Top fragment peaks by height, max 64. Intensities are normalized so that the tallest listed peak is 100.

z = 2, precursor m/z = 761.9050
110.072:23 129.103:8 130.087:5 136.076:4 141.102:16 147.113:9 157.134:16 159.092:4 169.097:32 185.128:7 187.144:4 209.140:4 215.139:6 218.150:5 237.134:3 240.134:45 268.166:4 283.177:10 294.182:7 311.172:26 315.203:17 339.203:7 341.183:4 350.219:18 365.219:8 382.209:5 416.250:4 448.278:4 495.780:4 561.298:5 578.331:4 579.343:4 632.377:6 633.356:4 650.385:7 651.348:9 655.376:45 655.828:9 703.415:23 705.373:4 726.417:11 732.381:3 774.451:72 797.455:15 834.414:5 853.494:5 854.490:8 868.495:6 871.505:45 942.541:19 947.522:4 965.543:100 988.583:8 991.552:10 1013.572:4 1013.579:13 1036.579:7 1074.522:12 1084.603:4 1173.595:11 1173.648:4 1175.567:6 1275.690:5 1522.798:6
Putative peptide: VLHVGNEDWLAAAK (confidence 90%)
Modified residues: none
Calculated monoisotopic mass: 1521.7940 Da
Mass error: +1.0 ppm
Share of listed intensity explained: 13%
Cleavages seen: 5 of 13
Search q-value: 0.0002
Neutral mass: 1521.795 Da
Stretches of unproven order: V1-L2, G5-A12
Fragment matches:
110.072 → H immonium
129.103 → y1-H2O
130.087 → y1-NH3
147.113 → y1
159.092 → W immonium
218.150 → y2
350.219 → b3
655.828 → y12++
1074.522 → y10
1173.595 → y11
1522.798 → p

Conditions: Taxonomy: Trypanosoma brucei. The sample: material: cells; time: bloodstream form. For digestion, trypsin was used. Note that the instrument was Q Exactive. Note that fragments of known charge are reported as if singly charged.